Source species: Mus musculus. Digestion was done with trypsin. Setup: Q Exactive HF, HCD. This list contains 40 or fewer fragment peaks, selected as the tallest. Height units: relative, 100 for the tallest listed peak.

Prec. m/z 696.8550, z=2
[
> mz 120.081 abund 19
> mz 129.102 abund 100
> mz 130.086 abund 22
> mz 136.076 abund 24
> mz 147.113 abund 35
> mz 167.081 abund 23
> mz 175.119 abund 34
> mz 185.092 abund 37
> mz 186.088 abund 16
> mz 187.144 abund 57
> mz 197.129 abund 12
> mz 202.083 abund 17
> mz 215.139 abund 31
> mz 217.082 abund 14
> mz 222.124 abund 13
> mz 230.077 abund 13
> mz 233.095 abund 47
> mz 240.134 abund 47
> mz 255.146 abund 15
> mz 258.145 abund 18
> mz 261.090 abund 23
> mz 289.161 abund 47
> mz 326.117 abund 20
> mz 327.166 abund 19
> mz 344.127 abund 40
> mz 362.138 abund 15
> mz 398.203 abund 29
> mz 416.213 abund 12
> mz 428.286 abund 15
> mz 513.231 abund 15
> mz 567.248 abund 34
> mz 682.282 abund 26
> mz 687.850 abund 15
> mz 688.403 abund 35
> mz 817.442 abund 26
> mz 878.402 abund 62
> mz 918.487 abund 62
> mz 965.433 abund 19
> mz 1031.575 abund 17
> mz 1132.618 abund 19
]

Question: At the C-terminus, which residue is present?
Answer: It is lysine (K).

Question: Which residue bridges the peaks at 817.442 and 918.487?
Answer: Taking the difference yields 101.045, in agreement with threonine (T), residue mass 101.048.

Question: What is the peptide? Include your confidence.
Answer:
#1 EMTLTEGNKLEK [0.99]

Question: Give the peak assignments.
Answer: y1-H2O 129.102; y1-NH3 130.086; y1 147.113; a2 233.095; y2-H2O 258.145; b2 261.090; b3-H2O 344.127; b3 362.138; parent-H2O 2+ 687.850; y6 688.403; y7 817.442; y8 918.487; y9 1031.575; y10 1132.618

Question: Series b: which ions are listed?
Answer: b2 and b3.

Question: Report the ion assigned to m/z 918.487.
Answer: The peak at m/z 918.487 belongs to y8, i.e. the last 8 residues (TEGNKLEK), charge 1+.

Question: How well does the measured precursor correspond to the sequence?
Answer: With a calculated m/z of 696.8556, the error comes to -0.8 ppm.

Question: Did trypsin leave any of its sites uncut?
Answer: Yes; the enzyme missed 1, after K9.